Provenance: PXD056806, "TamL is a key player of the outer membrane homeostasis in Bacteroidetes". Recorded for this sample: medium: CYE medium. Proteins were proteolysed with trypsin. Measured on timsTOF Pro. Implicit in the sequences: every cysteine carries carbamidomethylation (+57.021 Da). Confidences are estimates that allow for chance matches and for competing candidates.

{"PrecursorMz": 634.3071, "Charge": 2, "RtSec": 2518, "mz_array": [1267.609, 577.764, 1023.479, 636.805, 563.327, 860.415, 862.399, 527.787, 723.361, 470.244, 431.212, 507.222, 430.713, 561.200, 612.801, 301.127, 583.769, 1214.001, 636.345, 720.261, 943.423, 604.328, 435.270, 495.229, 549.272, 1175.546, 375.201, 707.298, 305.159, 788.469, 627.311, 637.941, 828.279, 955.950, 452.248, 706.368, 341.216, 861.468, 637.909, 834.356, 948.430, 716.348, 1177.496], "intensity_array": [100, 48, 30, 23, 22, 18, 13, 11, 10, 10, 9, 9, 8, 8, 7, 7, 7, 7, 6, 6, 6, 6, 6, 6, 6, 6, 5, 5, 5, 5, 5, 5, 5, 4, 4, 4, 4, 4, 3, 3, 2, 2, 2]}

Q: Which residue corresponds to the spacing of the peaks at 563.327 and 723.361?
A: Here the gap is 160.034, a match for cysteine (C) with carbamidomethylation with its residue mass of 160.031.

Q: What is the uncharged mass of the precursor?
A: Using (m/z − 1.00728) × 2, the mass is 1266.600 Da.

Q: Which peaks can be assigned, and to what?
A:
435.270: y3
563.327: y4
723.361: y5
860.415: y6
430.713: y6^2
1023.479: y7
577.764: y8^2
305.159: y2-17
1267.609: prec

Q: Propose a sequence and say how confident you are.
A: IMYHCQLFR
Confidence in the match: 99%
Lower-ranked matches: n/a